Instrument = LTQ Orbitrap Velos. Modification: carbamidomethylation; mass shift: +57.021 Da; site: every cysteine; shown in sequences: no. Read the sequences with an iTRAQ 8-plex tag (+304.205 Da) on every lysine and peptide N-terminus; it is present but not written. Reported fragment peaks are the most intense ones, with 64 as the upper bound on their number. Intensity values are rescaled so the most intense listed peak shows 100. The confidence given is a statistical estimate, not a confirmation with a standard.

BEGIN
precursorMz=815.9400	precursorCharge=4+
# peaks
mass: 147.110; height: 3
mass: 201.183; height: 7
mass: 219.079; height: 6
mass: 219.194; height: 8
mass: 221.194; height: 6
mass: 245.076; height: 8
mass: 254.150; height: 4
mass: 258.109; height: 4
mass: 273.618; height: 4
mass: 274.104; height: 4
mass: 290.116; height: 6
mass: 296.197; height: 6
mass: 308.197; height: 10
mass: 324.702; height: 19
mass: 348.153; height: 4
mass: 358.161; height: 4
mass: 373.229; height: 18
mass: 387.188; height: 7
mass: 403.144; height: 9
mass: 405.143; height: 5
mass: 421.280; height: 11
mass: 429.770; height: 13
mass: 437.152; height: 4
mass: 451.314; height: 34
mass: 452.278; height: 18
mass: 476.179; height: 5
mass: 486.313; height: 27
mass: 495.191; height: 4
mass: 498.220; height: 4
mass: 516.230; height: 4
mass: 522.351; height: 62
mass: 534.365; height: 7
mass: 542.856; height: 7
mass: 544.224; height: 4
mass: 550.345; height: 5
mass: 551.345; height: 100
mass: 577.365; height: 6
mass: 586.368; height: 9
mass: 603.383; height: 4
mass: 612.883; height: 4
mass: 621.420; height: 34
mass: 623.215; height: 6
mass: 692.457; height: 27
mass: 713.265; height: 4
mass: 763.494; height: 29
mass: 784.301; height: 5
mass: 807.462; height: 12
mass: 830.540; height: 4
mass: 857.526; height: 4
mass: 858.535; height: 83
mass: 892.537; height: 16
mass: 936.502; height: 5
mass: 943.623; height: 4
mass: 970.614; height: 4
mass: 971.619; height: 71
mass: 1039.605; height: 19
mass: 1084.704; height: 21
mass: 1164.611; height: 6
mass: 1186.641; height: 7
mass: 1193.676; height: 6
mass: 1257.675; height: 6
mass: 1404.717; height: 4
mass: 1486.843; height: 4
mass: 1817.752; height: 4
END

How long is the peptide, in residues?
25 residues long.

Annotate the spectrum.
551.345 (b2); 858.535 (b5); 971.619 (b6); 522.351 (y2); 621.420 (y3); 451.314 (y1); 763.494 (y5); 692.457 (y4); 1084.704 (b7); 1039.605 (y7); 452.278 (b1); 892.537 (y6); 421.280 (int. PPLI); 308.197 (int. PPL); 403.144 (int. SADE); 245.076 (int. DE); 534.365 (int. PPLII); 387.188 (int. ISAD); 1186.641 (y8); 1257.675 (y9); 1193.676 (y9-CH4SO); 219.079 (int. AM[Oxidation]); 290.116 (int. AAM[Oxidation]); 405.143 (int. DAAM[Oxidation]); 274.104 (int. SAD); 830.540 (a5); 495.191 (int. AM[Oxidation]FE); 437.152 (int. AM[Oxidation]AM[Oxidation]); 1404.717 (y10); 1486.843 (b11); 258.109 (int. DAA); 943.623 (a6); 358.161 (int. DEI); 348.153 (int. FEA)

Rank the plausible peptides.
FVPPLIISADEIDAAM[Oxidation]AM[Oxidation]FEAAVAK
Confidence in the match: secure
Also possible: none in contention

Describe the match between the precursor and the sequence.
That is an error of -0.8 ppm, since the calculated m/z is 815.9406.

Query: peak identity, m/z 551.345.
The annotation at m/z 551.345 is b2, which stands for the first 2 residues (FV), charge 1+.

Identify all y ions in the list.
y1, y2, y3, y4, y5, y6, y7, y8, y9 and y10.